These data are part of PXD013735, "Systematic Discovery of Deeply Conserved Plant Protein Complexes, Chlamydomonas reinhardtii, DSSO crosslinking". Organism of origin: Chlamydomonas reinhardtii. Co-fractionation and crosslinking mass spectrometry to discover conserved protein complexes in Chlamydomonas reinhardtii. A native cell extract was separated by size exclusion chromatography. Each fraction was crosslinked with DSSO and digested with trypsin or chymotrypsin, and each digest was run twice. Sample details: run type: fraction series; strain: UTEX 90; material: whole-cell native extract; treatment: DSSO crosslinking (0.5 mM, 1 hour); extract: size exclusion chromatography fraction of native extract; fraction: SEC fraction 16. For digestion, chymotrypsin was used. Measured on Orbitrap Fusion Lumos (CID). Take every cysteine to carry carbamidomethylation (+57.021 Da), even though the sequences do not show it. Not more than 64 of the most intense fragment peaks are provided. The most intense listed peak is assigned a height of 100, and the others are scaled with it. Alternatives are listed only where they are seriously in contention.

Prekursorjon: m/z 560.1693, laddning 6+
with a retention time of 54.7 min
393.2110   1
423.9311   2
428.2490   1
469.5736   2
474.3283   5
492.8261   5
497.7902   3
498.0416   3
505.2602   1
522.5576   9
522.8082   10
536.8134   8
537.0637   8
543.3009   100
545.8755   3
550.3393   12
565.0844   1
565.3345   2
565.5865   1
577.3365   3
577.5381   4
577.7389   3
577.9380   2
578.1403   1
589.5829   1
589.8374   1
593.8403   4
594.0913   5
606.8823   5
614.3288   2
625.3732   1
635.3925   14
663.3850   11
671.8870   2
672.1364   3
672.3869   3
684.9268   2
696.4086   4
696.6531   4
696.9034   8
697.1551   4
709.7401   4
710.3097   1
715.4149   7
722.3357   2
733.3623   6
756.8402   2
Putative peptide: VIHIERVSKDKKNGAVVNVGIDPSKVVITKL
Estimated probability: 60%
Other contenders: none
Observed mass: 3354.972 Da
What each peak is: 474.3283 [y4] | 492.8261 [y9 2+] | 550.3393 [y10 2+ +D] | 606.8823 [y11 2+ +I] | 635.3925 [y12 2+ +G] | 423.9311 [y12 3+] | 684.9268 [y13 2+ +V] | 625.3732 [b17 3+] | 663.3850 [b18 3+ +N] | 696.4086 [b19 3+ +V] | 715.4149 [b20 3+ +G]